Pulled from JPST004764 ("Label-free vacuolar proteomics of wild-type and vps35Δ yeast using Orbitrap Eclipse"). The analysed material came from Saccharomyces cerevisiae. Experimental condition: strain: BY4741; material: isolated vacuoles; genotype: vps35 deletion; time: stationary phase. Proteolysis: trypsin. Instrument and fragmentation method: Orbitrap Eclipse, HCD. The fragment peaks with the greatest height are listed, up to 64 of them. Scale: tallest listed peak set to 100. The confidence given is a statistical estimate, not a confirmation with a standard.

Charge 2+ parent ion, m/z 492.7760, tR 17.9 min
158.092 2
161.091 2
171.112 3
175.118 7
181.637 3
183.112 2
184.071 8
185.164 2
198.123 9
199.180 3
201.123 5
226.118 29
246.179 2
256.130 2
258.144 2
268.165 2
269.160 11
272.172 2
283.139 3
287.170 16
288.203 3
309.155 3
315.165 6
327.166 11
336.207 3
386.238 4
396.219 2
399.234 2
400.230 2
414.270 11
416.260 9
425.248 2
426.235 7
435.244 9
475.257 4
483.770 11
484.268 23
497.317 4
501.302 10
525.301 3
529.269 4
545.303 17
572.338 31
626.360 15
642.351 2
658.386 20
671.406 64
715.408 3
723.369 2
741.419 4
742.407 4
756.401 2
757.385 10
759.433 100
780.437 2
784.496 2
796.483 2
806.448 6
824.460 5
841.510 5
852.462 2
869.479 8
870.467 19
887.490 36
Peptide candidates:
1. PQTIEQLR	0.99
Formula: C42H73N13O14
Calculated mass: 983.5400 Da
Error: -2.6 ppm
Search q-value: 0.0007
From protein: GTP-binding protein RHO1 (RHO1, P06780)
Taxon: Saccharomyces cerevisiae
Neutral mass: 983.537 Da
Residues whose order the peaks leave open: none
Assigned peaks:
y1	175.118
y2	288.203
y3	416.260
y4	545.303
y5	658.386
y6	759.433
y7	887.490
b2	226.118
b3	327.166
y1-17	158.092
y3-17	399.234
y6-18	741.419
y6-17	742.407
y7-18	869.479
y7-17	870.467
y7-18(2+)	435.244
b3-18	309.155
a2	198.123
precursor-18(2+)	483.770